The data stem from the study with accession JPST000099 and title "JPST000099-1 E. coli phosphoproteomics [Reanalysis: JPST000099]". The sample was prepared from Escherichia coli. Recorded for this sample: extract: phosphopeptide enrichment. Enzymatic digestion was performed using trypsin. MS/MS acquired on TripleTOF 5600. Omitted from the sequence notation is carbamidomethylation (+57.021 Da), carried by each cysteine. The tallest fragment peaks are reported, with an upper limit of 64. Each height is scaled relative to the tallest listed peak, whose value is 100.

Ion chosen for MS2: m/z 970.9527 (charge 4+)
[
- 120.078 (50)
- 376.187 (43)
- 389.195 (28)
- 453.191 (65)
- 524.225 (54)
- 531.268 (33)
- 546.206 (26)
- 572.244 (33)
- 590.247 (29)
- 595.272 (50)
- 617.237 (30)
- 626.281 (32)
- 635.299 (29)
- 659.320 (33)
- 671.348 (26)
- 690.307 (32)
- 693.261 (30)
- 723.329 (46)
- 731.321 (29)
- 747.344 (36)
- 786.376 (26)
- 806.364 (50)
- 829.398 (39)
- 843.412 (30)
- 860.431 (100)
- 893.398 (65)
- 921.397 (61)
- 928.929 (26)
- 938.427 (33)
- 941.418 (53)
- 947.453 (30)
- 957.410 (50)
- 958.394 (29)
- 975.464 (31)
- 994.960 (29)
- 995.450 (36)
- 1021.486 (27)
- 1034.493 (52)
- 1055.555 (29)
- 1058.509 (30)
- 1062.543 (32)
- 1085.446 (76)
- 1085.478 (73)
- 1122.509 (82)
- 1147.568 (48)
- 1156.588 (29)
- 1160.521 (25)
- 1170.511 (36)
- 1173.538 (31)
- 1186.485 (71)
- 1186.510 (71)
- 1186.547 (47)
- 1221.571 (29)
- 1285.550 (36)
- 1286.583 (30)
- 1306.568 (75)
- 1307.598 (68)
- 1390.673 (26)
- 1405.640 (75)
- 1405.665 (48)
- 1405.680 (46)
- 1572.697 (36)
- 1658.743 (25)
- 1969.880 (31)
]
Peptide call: SGMNPFLLDSEDVFIDLLTDSGTGAVTQSM[+15.9949]QAAMM[+15.9949]R, 0.55 or SGMNPFLLDSEDVFIDLLTDSGTGAVTQSM[+15.9949]QAAM[+15.9949]MR, 0.35
The fragments leave the site open.
Protein match: Tryptophanase (tnaA, Q8XB34)
Position in protein: 34-69
Observed mass: 3879.782 Da
Matched peaks for the leading candidate:
120.078	immonium F
376.187	int FID
389.195	y3-CH4SO
453.191	y3
524.225	y4
595.272	y5
617.237	b6-NH3
723.329	y6
747.344	b7
806.364	y7-CH4SO
843.412	b8-NH3
860.431	b8
893.398	y8-CH4SO
957.410	y8
975.464	b9
1085.446	y9
1122.509	y10-CH4SO
1173.538	b11-H2O
1186.510	y10
1221.571	y11-CH4SO
1285.550	y11
1306.568	b12
1405.640	b13
1658.743	y16
1969.880	y19-H2O